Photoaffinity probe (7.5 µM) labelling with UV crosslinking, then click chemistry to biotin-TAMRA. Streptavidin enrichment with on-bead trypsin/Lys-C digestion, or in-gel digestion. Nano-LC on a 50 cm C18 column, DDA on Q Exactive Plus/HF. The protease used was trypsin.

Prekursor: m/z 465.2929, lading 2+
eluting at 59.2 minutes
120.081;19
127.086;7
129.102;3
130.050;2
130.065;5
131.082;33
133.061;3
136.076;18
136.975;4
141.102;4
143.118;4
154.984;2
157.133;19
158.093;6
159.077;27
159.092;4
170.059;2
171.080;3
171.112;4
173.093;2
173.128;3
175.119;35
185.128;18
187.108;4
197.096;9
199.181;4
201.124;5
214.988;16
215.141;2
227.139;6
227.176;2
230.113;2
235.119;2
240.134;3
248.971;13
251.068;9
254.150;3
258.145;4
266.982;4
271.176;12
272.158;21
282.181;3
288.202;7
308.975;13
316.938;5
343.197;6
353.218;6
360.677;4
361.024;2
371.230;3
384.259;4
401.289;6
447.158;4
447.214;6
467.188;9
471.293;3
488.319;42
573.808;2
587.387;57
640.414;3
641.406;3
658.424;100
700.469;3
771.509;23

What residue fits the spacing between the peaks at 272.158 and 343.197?
Gap: 71.039 | Match: alanine (A) | Residue mass: 71.037

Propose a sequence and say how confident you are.
SAIAVSLLR
Conf.: high

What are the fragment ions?
131.082  a2
143.118  internal AV-CO
157.133  internal AI-CO
158.093  y1-NH3
159.077  b2
171.112  internal AV
173.128  internal SL-CO
175.119  y1
185.128  internal AI
187.108  internal VS
199.181  internal LL-CO
201.124  internal SL
227.176  internal LL
240.134  internal AVS-H2O
254.150  b3-H2O
258.145  internal AVS
271.176  y2-NH3
272.158  b3
288.202  y2
343.197  b4
371.230  internal IAVS
384.259  y3-NH3
401.289  y3
471.293  y4-NH3
488.319  y4
587.387  y5
640.414  y6-H2O
658.424  y6
771.509  y7